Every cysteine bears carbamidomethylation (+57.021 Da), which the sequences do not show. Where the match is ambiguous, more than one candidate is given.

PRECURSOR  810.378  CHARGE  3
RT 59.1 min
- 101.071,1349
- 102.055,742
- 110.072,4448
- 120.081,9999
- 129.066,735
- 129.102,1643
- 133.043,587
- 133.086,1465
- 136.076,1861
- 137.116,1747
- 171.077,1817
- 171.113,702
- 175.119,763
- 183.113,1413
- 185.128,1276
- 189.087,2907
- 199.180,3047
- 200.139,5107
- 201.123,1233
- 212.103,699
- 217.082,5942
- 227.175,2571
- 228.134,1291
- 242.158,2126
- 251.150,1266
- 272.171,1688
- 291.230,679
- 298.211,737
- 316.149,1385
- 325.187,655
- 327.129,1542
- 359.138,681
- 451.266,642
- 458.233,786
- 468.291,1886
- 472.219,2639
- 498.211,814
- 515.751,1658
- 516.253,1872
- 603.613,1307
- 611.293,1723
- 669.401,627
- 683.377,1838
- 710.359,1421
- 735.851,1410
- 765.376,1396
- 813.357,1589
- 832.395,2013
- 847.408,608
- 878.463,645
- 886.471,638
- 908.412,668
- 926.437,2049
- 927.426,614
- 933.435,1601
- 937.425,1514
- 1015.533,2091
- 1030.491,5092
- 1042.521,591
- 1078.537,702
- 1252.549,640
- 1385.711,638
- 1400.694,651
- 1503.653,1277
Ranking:
* TDVCTVHLPNDFPTCLTSESK(+8.01) (99%)
PTMs: a heavy SILAC label on K21
From protein: Protein SCAF11 (SCAF11, Q99590)
Protein's organism: Homo sapiens
Measured neutral mass: 2428.112 Da
Ion assignments: 242.158: y2, 458.233: y4, 832.395: y7, 933.435: y8, 1030.491: y9, 515.751: y9 2+, 217.082: b2, 316.149: b3, 813.357: b7, 926.437: b8, 1252.549: b11, 137.116: y1-H2O, 189.087: a2, 183.113: int(TV-H2O), 201.123: int(TV), 212.103: int(PN), 251.150: int(HL), 325.187: int(LPN), 327.129: int(PND), 359.138: int(PTC), 451.266: int(TVHL), 472.219: int(PTCL), 498.211: int(CTVH), 102.055: imm(E), 110.072: imm(H), 120.081: imm(F), 133.043: imm(C(cam)), 516.253: y9 2+ iso1

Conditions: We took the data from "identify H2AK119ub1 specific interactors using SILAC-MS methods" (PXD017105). Taxon: Homo sapiens. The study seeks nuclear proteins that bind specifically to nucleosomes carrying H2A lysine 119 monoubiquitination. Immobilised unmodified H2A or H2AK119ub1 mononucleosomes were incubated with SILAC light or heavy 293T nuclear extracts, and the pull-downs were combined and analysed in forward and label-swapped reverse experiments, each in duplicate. The sample: strain: HEK293T; material: nuclear extract pull-down; extract: mononucleosome pull-down, in-gel digest; bait: H2AK119ub1 mononucleosome and unmodified H2A mononucleosome mixed. The protease here was trypsin. Spectra from Q Exactive, fragmentation method HCD.